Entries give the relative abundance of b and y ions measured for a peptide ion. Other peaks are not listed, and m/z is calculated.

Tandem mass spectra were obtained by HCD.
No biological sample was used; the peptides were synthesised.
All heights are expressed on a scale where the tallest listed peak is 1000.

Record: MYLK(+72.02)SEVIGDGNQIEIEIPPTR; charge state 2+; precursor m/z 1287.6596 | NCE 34
• 175.1190 227 (y1)
• 295.1111 112 (b2)
• 470.2722 1000 (y4)
• 583.3562 139 (y5)
• 825.4828 101 (y7)
• 954.5255 122 (y8)
• 1366.7325 204 (y12)
• 1481.7594 119 (y13)
• 1538.7809 325 (y14)
• 1651.8650 161 (y15)

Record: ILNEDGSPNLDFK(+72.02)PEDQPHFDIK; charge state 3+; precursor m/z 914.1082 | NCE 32
• 147.1128 316 (y1)
• 227.1754 336 (b2)
• 260.1969 565 (y2)
• 341.2183 151 (b3)
• 375.2238 65 (y3)
• 378.7056 3 (y6^2)
• 470.2609 46 (b4)
• 522.2922 62 (y4)
• 613.2960 138 (y10^2)
• 642.3093 37 (b6)
• 659.3511 107 (y5)
• 713.3541 8 (y11^2)
• 729.3414 85 (b7)
• 756.4039 287 (y6)
• 871.4176 26 (b15^2)
• 884.4625 114 (y7)
• 940.4371 47 (b9)
• 957.9653 21 (y15^2)
• 1006.4916 329 (y16^2)
• 1041.4867 6 (b18^2)
• 1050.0077 41 (y17^2)
• 1053.5211 94 (b10)
• 1078.5184 64 (y18^2)
• 1110.0162 25 (b19^2)
• 1128.5320 149 (y9)
• 1136.0319 45 (y19^2)
• 1200.5531 40 (y20^2)
• 1225.5848 1000 (y10)
• 1257.5746 52 (y21^2)
• 1297.6060 65 (b22^2)
• 1315.6165 35 (b12)
• 1425.7009 126 (y11)
• 1515.7325 12 (b13)
• 1572.7693 41 (y12)
• 1687.7963 48 (y13)

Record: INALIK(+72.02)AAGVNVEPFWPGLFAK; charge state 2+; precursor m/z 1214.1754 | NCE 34
• 147.1128 30 (y1)
• 218.1499 52 (y2)
• 228.1343 209 (b2)
• 299.1714 731 (b3)
• 365.2183 139 (y3)
• 412.2554 317 (b4)
• 478.3024 40 (y4)
• 525.3395 44 (b5)
• 535.3239 44 (y5)
• 632.3766 1000 (y6)
• 725.4556 37 (b6)
• 796.4927 39 (b7)
• 818.4559 198 (y7)
• 867.5298 20 (b8)
• 924.5513 21 (b9)
• 965.5244 18 (y8)
• 1023.6197 11 (b10)
• 1062.5771 354 (y9)
• 1191.6198 64 (y10)
• 1236.7311 6 (b12)
• 1290.6881 26 (y11)
• 1404.7311 75 (y12)
• 1503.7994 20 (y13)
• 1560.8209 61 (y14)
• 1631.8580 45 (y15)
• 1702.8951 39 (y16)
• 1903.0112 20 (y17)

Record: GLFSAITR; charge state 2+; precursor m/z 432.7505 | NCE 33
• 171.1128 158 (b2)
• 175.1190 395 (y1)
• 276.1666 97 (y2)
• 318.1812 26 (b3)
• 347.6978 11 (y6^2)
• 389.2507 173 (y3)
• 460.2878 458 (y4)
• 547.3198 1000 (y5)
• 694.3882 808 (y6)

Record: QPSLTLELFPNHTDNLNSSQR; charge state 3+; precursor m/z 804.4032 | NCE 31
• 175.1190 673 (y1)
• 226.1186 120 (b2)
• 303.1775 60 (y2)
• 313.1506 27 (b3)
• 390.2096 160 (y3)
• 426.2347 27 (b4)
• 467.2229 42 (y8^2)
• 477.2416 140 (y4)
• 527.2824 55 (b5)
• 586.2762 312 (y10^2)
• 591.2845 94 (y5)
• 640.3665 28 (b6)
• 643.2976 81 (y11^2)
• 689.3617 72 (b12^2)
• 691.8240 1000 (y12^2)
• 765.3582 397 (y13^2)
• 818.4115 172 (y7)
• 821.9003 21 (y14^2)
• 886.4215 144 (y15^2)
• 933.4385 315 (y8)
• 942.9636 210 (y16^2)
• 993.4874 239 (y17^2)
• 1011.5000 8 (b18^2)
• 1034.4861 246 (y9)
• 1093.5454 246 (y19^2)
• 1142.0718 43 (y20^2)
• 1171.5450 15 (y10)
• 1382.6407 131 (y12)

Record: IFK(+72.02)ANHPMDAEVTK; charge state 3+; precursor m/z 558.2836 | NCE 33
• 147.1128 433 (y1)
• 248.1605 508 (y2)
• 261.1598 315 (b2)
• 347.2289 258 (y3)
• 440.7374 56 (b7^2)
• 445.7180 232 (y8^2)
• 461.2758 103 (b3)
• 476.2715 116 (y4)
• 514.2475 131 (y9^2)
• 547.3086 156 (y5)
• 571.2690 133 (y10^2)
• 606.7875 301 (y11^2)
• 662.3356 136 (y6)
• 706.8456 852 (y12^2)
• 780.3798 688 (y13^2)
• 783.4148 49 (b6)
• 793.3760 188 (y7)
• 880.4676 31 (b7)
• 890.4288 1000 (y8)
• 1027.4877 118 (y9)
• 1141.5306 97 (y10)
• 1212.5677 157 (y11)
• 1326.6147 32 (b11)

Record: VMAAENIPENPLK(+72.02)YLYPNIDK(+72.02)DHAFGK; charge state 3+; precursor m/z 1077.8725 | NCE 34
• 147.1128 1000 (y1)
• 231.1162 393 (b2)
• 302.1533 350 (b3)
• 351.2027 219 (y3)
• 373.1904 89 (b4)
• 422.2398 72 (y4)
• 502.2330 157 (b5)
• 559.2987 377 (y5)
• 657.3279 131 (y11^2)
• 729.3600 224 (b7)
• 740.3792 143 (b13^2)
• 874.4418 108 (y7)
• 955.4553 124 (b9)
• 989.4687 165 (y8)
• 1313.6484 679 (y11)
• 1476.7118 289 (y12)
• 1589.7958 121 (y13)

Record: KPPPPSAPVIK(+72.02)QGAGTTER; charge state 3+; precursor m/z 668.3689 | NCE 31
• 175.1190 315 (y1)
• 226.1550 166 (b2)
• 304.1616 18 (y2)
• 323.2078 21 (b3)
• 338.1949 5 (b7^2)
• 386.7213 170 (b8^2)
• 436.2554 116 (b9^2)
• 492.7975 27 (b10^2)
• 506.2569 36 (y4)
• 510.2594 62 (y9^2)
• 517.3133 6 (b5)
• 563.2784 261 (y5)
• 566.8015 8 (y10^2)
• 592.8555 45 (b11^2)
• 616.3357 129 (y11^2)
• 634.3155 111 (y6)
• 675.3824 150 (b7)
• 685.3956 201 (b13^2)
• 691.3369 1000 (y7)
• 772.4352 93 (b8)
• 819.3955 629 (y8)
• 840.9494 18 (y16^2)
• 871.5036 280 (b9)
• 938.0021 72 (y18^2)
• 984.5877 417 (b10)
• 1019.5116 86 (y9)
• 1132.5957 38 (y10)
• 1184.7037 123 (b11)

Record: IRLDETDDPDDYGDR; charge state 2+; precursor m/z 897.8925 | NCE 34
• 175.1190 324 (y1)
• 270.1924 59 (b2)
• 498.3035 192 (b4)
• 510.2307 569 (y4)
• 625.2576 260 (y5)
• 627.3461 43 (b5)
• 837.3373 1000 (y7)
• 843.4207 251 (b7)
• 952.3643 127 (y8)
• 958.4476 887 (b8)
• 1168.4388 39 (y10)
• 1170.5273 141 (b10)
• 1285.5543 234 (b11)
• 1297.4814 65 (y11)
• 1525.5925 46 (y13)
• 1620.6660 29 (b14)

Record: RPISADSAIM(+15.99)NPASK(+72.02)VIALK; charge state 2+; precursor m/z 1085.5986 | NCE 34
• 147.1128 935 (y1)
• 254.1611 196 (b2)
• 260.1969 978 (y2)
• 331.2340 885 (y3)
• 444.3181 890 (y4)
• 543.3865 307 (y5)
• 586.7900 351 (b11^2)
• 640.3413 853 (b6)
• 670.8350 357 (b13^2)
• 798.4105 271 (b8)
• 814.4091 347 (b15^2)
• 830.5346 231 (y7)
• 911.4945 843 (b9)
• 920.4853 260 (b17^2)
• 1058.5299 553 (b10)
• 1172.5729 1000 (b11)
• 1340.6627 499 (b13)
• 1427.6947 595 (b14)

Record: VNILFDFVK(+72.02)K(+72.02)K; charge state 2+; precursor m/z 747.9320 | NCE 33
• 147.1128 147 (y1)
• 214.1186 1000 (b2)
• 327.2027 364 (b3)
• 347.2289 243 (y2)
• 440.2867 32 (b4)
• 547.3450 334 (y3)
• 646.4134 115 (y4)
• 793.4818 173 (y5)
• 908.5088 285 (y6)
• 1055.5771 542 (y7)
• 1168.6613 330 (y8)
• 1281.7454 98 (y9)
• 1395.7882 16 (y10)

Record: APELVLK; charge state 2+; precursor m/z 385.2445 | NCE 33
• 147.1128 1000 (y1)
• 169.0972 84 (b2)
• 260.1969 958 (y2)
• 359.2653 454 (y3)
• 472.3493 221 (y4)

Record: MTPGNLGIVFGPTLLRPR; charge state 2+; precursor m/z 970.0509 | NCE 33
• 175.1190 175 (y1)
• 233.0954 46 (b2)
• 272.1717 207 (y2)
• 428.2728 36 (y3)
• 578.3535 29 (y10^2)
• 614.2966 19 (b6)
• 663.4062 68 (y12^2)
• 671.3181 17 (b7)
• 719.9483 61 (y13^2)
• 776.9697 27 (y14^2)
• 784.4022 15 (b8)
• 852.5414 73 (y7)
• 854.0068 1000 (y16^2)
• 904.5307 107 (y17^2)
• 909.5629 164 (y8)
• 1056.6312 193 (y9)
• 1155.6997 158 (y10)
• 1268.7838 34 (y11)
• 1325.8052 178 (y12)
• 1438.8893 44 (y13)
• 1552.9323 24 (y14)
• 1609.9536 19 (y15)
• 1667.9302 36 (b16)
• 1707.0065 40 (y16)